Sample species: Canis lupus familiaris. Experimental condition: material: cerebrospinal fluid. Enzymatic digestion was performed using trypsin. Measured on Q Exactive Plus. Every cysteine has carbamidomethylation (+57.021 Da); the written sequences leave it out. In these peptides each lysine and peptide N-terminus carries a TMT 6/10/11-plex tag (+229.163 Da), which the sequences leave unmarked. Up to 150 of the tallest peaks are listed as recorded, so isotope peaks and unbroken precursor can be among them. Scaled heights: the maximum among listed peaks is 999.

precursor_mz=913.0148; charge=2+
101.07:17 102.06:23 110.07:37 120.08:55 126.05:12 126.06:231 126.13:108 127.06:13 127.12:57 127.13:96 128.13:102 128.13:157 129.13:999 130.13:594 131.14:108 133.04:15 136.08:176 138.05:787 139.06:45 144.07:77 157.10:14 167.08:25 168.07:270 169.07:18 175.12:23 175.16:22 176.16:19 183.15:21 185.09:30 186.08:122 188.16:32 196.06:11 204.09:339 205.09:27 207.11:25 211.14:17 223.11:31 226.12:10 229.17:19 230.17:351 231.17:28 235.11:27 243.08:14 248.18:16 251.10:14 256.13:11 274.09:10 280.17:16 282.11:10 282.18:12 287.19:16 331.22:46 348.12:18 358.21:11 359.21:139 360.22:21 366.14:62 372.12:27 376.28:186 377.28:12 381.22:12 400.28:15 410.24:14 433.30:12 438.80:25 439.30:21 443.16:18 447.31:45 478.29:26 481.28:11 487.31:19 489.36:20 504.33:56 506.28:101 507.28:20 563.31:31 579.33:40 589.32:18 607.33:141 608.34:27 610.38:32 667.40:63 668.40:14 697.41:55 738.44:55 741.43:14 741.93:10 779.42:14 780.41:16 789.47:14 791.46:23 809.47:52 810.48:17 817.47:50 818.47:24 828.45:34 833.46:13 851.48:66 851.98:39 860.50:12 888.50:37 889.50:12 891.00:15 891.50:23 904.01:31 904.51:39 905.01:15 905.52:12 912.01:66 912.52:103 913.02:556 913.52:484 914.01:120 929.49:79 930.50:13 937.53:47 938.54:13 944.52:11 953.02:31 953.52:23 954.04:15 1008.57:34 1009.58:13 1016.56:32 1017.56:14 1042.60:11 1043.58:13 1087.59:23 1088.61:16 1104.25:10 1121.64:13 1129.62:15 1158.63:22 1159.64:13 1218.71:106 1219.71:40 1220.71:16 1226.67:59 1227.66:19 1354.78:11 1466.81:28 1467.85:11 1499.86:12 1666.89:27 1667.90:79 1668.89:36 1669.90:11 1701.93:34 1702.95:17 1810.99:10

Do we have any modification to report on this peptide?
Nope.

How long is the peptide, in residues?
Peptide length = 12 residues.

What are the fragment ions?
376.28: y1 +K, 504.33: y2 +Q, 667.40: y3 +Y, 738.44: y4 +A, 809.47: y5 +A, 937.53: y6 +Q, 1008.57: y7 +A, 1121.64: y8 +L, 1218.71: y9 +P, 1466.81: y11 +FT, 359.21: b1 +E, 506.28: b2 +F, 607.33: b3 +T, 817.47: b5 +PL, 888.50: b6 +A, 1016.56: b7 +Q, 1087.59: b8 +A, 1158.63: b9 +A, 487.31: y2-NH3, 589.32: b3-H2O, 331.22: a1, 478.29: a2, 579.33: a3, 789.47: a5, 904.01: precursor-H2O++, 904.51: precursor-NH3++, 913.02: precursor++, 282.18: int. PLA, 410.24: int. PLAQ, 481.28: int. PLAQA, 101.07: imm. Q, 102.06: imm. E, 120.08: imm. F, 136.08: imm. Y, 230.17: intact tag, 126.13: tag reporter, 127.12: tag reporter, 127.13: tag reporter, 128.13: tag reporter, 128.13: tag reporter, 129.13: tag reporter, 130.13: tag reporter, 131.14: tag reporter, 231.17: intact tag isotope, 360.22: b1 isotope, 377.28: y1 isotope, 507.28: b2 isotope, 608.34: b3 isotope, 668.40: y3 isotope, 818.47: b5 isotope, 889.50: b6 isotope, 905.01: precursor-NH3++ isotope, 913.52: precursor++ isotope, 914.01: precursor++ 2nd isotope, 938.54: y6 isotope, 1009.58: y7 isotope, 1017.56: b7 isotope, 1159.64: b9 isotope, 1219.71: y9 isotope, 1220.71: y9 2nd isotope

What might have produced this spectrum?
* EFTPLAQAAYQK: 99%

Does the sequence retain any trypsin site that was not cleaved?
None.

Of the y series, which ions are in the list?
y1, y2, y3, y4, y5, y6, y7, y8, y9 and y11.